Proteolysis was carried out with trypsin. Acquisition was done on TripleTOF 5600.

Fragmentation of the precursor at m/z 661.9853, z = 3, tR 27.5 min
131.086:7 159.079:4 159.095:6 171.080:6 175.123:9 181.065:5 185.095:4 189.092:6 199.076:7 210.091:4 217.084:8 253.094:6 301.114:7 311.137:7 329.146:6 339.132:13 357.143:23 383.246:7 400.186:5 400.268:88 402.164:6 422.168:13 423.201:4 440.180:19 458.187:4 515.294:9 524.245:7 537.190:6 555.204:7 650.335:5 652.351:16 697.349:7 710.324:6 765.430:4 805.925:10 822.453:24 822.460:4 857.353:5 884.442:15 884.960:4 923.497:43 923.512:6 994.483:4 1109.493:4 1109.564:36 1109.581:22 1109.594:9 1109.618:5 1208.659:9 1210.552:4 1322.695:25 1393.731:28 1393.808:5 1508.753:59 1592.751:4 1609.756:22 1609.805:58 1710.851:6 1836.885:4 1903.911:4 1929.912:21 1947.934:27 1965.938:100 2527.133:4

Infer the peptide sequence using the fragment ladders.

Precursor m/z 661.9853 at 3+ works out to 1982.934 Da neutral mass.

The y ladder begins at 19.018 (water plus a proton) and is read from the C-terminus:
y? 400.268: +381.250 = a gap that this step does not resolve
y? 515.294: +115.026 = D
y? 652.351: +137.057 = H
y? 765.430: +113.079 = L/I
y? 822.460: +57.030 = G
y? 923.512: +101.052 = T
y? 1109.581: +186.069 = W
y? 1208.659: +99.078 = V
y? 1322.695: +114.036 = N
y? 1393.731: +71.036 = A
y? 1508.753: +115.022 = D
y? 1609.805: +101.052 = T
y? 1710.851: +101.046 = T
Difference between MH+ and the last y ion: 273.09 = a gap that this step does not resolve

Result: {273.09}TTDANVWTGLHD{381.250}, incomplete where a mass is shown. L = Leu or Ile.

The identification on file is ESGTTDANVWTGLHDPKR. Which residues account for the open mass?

Gap 273.09 -> ESG (273.096)
Gap 381.250 -> PKR (381.249)
Whole peptide: calculated 1982.945 Da, measured 1982.934.

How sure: firm
Fragment matches: 159.095: W immonium | 217.084: b2 | 253.094: internal HD | 301.114: internal DAN | 357.143: b4-H2O | 383.246: y3-NH3 | 400.268: y3 | 402.164: internal TDAN | 423.201: internal GLHD | 458.187: b5-H2O | 515.294: y4 | 652.351: y5 | 765.430: y6 | 822.460: y7 | 857.353: b9-H2O | 884.442: y16 2+ | 923.512: y8 | 1109.581: y9 | 1208.659: y10 | 1322.695: y11 | 1393.731: y12 | 1508.753: y13 | 1609.805: y14 | 1710.851: y15 | 1836.885: y17-H2O